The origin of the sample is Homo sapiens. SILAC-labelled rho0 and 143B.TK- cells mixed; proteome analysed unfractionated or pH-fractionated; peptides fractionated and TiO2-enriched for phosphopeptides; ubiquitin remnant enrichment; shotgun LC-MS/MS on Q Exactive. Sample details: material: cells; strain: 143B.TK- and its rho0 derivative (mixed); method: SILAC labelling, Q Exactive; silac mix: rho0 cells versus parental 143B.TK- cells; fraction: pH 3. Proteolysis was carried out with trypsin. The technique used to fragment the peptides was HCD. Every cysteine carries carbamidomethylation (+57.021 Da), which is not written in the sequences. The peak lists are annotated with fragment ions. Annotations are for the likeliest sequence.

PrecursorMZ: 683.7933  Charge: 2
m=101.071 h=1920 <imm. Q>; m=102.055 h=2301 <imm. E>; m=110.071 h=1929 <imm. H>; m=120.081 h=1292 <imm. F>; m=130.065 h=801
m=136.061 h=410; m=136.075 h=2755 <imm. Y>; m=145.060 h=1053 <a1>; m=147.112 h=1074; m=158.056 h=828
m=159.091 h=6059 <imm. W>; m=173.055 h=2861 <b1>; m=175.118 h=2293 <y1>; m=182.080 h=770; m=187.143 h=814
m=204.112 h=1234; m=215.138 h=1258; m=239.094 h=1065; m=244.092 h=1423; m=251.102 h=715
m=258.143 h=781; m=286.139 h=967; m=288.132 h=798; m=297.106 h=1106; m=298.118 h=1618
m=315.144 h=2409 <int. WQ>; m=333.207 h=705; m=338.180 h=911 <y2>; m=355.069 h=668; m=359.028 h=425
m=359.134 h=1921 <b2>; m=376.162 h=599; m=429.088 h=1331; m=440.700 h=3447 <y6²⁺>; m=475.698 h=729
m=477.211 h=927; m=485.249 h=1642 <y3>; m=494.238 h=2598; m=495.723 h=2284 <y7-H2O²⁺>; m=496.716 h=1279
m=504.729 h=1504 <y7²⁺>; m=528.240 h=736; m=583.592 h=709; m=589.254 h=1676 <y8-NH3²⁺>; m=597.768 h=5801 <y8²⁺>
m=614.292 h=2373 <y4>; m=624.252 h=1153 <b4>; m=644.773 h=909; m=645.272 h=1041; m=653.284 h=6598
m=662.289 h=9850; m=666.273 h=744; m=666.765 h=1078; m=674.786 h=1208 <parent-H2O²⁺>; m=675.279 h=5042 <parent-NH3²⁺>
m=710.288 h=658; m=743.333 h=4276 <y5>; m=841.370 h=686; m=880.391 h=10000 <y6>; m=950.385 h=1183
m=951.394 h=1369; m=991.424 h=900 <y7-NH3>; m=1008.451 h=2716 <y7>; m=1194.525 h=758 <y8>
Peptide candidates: {"[Carbamyl]-EWQHEEFYR": "99%"}
Monoisotopic mass: 1365.5738 Da
Explained intensity: 59%
Cleavages seen: 8 of 8
Precursor neutral mass: 1365.572 Da
Order not shown by the fragments: none